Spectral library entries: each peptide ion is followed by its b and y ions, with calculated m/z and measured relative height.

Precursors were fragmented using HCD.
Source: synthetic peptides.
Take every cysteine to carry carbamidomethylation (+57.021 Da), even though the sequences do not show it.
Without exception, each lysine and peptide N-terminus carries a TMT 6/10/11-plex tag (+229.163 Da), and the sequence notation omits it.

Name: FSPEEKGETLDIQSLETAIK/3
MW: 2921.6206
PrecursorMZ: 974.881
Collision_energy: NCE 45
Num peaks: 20
376.276 100 y1
377.239 55 b1
464.271 40 b2
489.360 37 y2
560.397 24 y3
588.837 7 b6++
617.348 7 b7++
661.445 29 y4
681.869 16 b8++
690.366 17 b4
732.393 9 b9++
790.487 13 y5
819.409 17 b5
846.448 64 b11++
902.990 6 b12++
903.571 5 y6
967.020 5 b13++
990.603 10 y7
1118.662 4 y8
1231.746 4 y9

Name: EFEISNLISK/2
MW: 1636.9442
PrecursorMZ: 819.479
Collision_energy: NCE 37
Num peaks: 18
359.213 59 b1
376.276 36 y1
463.308 66 y2
506.281 29 b2
576.392 35 y3
635.324 100 b3
689.476 16 y4
748.408 39 b4
803.519 14 y5
835.440 26 b5
890.551 38 y6
949.483 52 b6
1003.635 16 y7
1062.567 38 b7
1132.677 9 y8
1175.651 17 b8
1262.683 6 b9
1279.746 13 y9

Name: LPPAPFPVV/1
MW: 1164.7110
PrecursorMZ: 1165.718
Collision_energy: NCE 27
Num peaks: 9
314.207 3 y3
343.254 10 b1
440.307 4 b2
558.329 5 y5
608.397 17 b4
726.419 2 y7
823.471 100 y8
852.518 10 b6
1048.639 4 b8

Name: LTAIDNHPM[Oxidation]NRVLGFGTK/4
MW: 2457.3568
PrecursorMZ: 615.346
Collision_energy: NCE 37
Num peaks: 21
343.254 18 b1
376.276 23 y1
444.302 14 b2
477.323 14 y2
488.945 14 y11+++
497.780 18 b7++
515.339 41 b3
534.345 36 y3
534.631 5 y12+++
546.306 5 b8++
572.645 14 y13+++
610.869 18 y9++
628.423 23 b4
681.413 9 y4
684.387 9 y10++
732.913 100 y11++
738.435 23 y5
743.450 100 b5
851.519 9 y6
857.493 82 b6
994.552 5 b7

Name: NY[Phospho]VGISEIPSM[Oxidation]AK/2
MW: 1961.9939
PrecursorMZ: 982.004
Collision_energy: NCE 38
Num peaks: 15
344.213 74 b1
376.276 92 y1
447.313 54 y2
587.243 100 b2
681.380 7 y4
686.311 62 b3
743.333 59 b4
778.433 69 y5
856.417 62 b5
891.517 8 y6
943.449 10 b6
1072.491 65 b7
1107.592 9 y8
1185.575 79 b8
1277.697 8 y10

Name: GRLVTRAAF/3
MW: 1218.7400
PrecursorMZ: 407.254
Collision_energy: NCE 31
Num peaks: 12
166.086 81 y1
222.150 47 b2++
237.123 14 y2
278.692 6 b3++
287.192 6 b1
328.226 17 b4++
378.750 14 b5++
464.262 12 y4
492.319 3 b7++
565.309 100 y5
664.378 56 y6
777.462 36 y7

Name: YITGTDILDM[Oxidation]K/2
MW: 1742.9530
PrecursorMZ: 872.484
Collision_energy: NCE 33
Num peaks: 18
376.276 30 y1
393.234 100 b1
506.318 66 b2
523.311 43 y2
607.365 35 b3
638.338 7 y3
664.387 13 b4
751.422 8 y4
765.434 12 b5
864.506 15 y5
880.461 80 b6
979.533 4 y6
993.545 24 b7
1106.630 21 b8
1137.602 9 y8
1221.656 83 b9
1238.650 18 y9
1351.734 7 y10

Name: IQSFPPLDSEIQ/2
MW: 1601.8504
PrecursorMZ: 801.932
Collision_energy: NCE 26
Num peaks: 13
147.076 21 y1
260.160 21 y2
343.254 2 b1
471.313 3 b2
476.235 2 y4
558.345 6 b3
705.413 100 b4
898.452 30 y8
1012.603 15 b7
1127.630 19 b8
1214.662 7 b9
1343.704 56 b10
1456.788 20 b11

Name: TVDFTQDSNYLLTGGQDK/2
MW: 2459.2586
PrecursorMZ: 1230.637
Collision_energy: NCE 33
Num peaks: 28
331.218 29 b1
376.276 95 y1
430.286 24 b2
491.303 18 y2
545.313 100 b3
619.361 8 y3
676.383 17 y4
692.382 21 b4
733.404 51 y5
793.429 19 b5
834.452 61 y6
921.488 12 b6
947.536 41 y7
1036.515 48 b7
1060.620 21 y8
1123.547 8 b8
1223.683 13 y9
1237.590 15 b9
1337.726 7 y10
1400.653 20 b10
1424.758 28 y11
1513.737 15 b11
1539.785 5 y12
1626.821 9 b12
1667.844 3 y13
1727.869 3 b13
1768.891 4 y14
1915.960 3 y15

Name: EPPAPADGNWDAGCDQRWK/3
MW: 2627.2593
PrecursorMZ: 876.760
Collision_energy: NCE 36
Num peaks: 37
359.213 100 b1
359.732 2 y3++
376.276 21 y1
423.761 70 y4++
456.266 18 b2
481.274 1 y5++
553.318 1 b3
562.355 17 y2
589.801 5 y7++
624.355 35 b4
625.319 70 y8++
682.833 7 y9++
718.456 2 y3
775.872 8 y10++
792.445 4 b6
832.894 3 y11++
846.515 29 y4
861.404 59 y12++
907.472 15 b7
918.918 8 y13++
954.436 6 y14++
961.542 2 y5
964.494 3 b8
1002.963 51 y15++
1038.481 17 y16++
1078.537 11 b9
1087.008 20 y17++
1121.572 2 y6
1135.534 58 y18++
1178.594 8 y7
1249.631 22 y8
1264.616 2 b10
1364.658 8 y9
1379.643 8 b11
1550.737 3 y10
1721.802 7 y12
1782.759 2 b15

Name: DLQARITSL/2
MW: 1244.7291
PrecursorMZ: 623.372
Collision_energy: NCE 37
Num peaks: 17
132.102 13 y1
219.134 43 y2
320.182 12 y3
345.197 91 b1
407.243 96 b5++
458.281 39 b2
463.785 9 b6++
514.309 25 b7++
557.825 38 b8++
586.340 100 b3
589.367 8 y5
657.377 36 b4
660.404 15 y6
788.462 32 y7
813.478 2 b5
901.547 77 y8
1027.610 2 b7

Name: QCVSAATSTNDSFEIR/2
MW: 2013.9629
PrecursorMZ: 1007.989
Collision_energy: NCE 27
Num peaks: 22
175.119 36 y1
288.203 57 y2
358.229 50 b1
518.259 50 b2
617.328 36 b3
651.346 100 y5
704.360 29 b4
775.397 29 b5
846.434 36 b6
947.482 21 b7
981.464 7 y8
1034.514 7 b8
1068.496 14 y9
1169.543 14 y10
1240.580 21 y11
1311.618 14 y12
1364.631 29 b11
1398.650 36 y13
1497.718 14 y14
1657.749 21 y15
1727.774 7 b14
1840.859 7 b15

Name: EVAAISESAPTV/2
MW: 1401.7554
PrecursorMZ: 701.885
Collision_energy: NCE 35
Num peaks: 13
118.086 1 y1
219.134 33 y2
316.187 100 y3
359.213 15 b1
387.224 4 y4
458.281 19 b2
529.318 33 b3
600.355 87 b4
713.440 70 b5
800.472 19 b6
929.514 18 b7
1016.546 26 b8
1087.583 8 b9